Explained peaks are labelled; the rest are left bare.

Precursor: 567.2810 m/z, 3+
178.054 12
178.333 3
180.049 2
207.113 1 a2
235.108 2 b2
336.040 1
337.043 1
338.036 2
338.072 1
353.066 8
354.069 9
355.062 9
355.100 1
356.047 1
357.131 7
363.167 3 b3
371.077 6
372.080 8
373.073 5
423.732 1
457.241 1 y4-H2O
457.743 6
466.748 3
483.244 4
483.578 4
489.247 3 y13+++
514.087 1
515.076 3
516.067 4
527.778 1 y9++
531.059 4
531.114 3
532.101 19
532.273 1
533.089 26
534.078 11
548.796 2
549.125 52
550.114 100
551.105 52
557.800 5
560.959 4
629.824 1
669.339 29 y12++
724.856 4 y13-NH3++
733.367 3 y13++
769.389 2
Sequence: YAQPGETLHVEEAQK [uncertain]
Measured neutral mass: 1698.821 Da

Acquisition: The origin of the sample is Staphylococcus aureus. Activity-based protein profiling was used to find active retaining glycosidases in methicillin-resistant Staphylococcus aureus as possible drug targets. Live USA300 JE2 cells were labelled with a cocktail of three biotinylated glycosidase probes or with DMSO vehicle, in three biological replicates, and the probe-bound proteins were enriched on streptavidin and identified by LC-MS/MS. Candidate enzymes were then tested by CRISPRi silencing for growth, biofilm formation and virulence. Conditions of this sample: strain: USA300 JE2; material: cells; medium: tryptic soy agar with 100 mM MgCl2; time: 24 h growth; extract: streptavidin enrichment of probe-labelled proteins. The enzyme used for digestion was trypsin. These are CID spectra acquired on LTQ Orbitrap.